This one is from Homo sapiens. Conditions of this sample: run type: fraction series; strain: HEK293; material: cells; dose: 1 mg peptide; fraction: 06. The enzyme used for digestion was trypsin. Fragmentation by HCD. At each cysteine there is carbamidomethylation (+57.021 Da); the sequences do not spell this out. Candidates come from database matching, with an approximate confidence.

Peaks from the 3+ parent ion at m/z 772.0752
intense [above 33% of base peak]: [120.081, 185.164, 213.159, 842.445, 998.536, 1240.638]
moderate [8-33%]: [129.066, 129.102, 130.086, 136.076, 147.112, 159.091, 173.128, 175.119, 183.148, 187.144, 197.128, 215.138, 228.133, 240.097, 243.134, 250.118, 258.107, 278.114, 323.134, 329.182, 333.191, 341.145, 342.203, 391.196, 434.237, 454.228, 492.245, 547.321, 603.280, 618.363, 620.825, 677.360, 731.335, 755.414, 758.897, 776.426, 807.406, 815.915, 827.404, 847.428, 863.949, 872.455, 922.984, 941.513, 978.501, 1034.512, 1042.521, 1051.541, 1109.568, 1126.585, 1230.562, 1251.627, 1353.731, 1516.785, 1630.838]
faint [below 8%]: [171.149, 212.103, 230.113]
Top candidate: VLQ(+0.98)QTLNYINQGVSHALTWK (prob. 95%) or VLQQ(+0.98)TLNYINQGVSHALTWK (prob. 5%)
Intensity explained: 79%
Protein match: Importin-7 (IPO7, O95373)
Neutral mass: 2313.204 Da
Residues whose order the peaks leave open: V1-L2
Peak annotations (best match):
129.102	y1-18
130.086	y1-17
136.076	immonium Y
147.112	y1
159.091	immonium W
185.164	a2
187.144	int TL-28
197.128	int TL-18
212.103	int QT-18
213.159	b2
215.138	int TL
228.133	int LN
230.113	int QT
243.134	int LQ(+0.98)
250.118	int NY-28
258.107	int Q(+0.98)Q
278.114	int NY
329.182	int TLN
333.191	y2
342.203	b3
391.196	int LNY
434.237	y3
492.245	int TLNY
547.321	y4
618.363	y5
620.825	y11^2+
677.360	y12^2+
755.414	y6
758.897	y13^2+
807.406	y14-17^2+
815.915	y14^2+
842.445	y7
863.949	y15-17^2+
872.455	y15^2+
922.984	y16^2+
941.513	y8
978.501	y17-17^2+
998.536	y9
1042.521	y18-18^2+
1051.541	y18^2+
1109.568	y10-17
1126.585	y10
1240.638	y11
1353.731	y12
1516.785	y13
1630.838	y14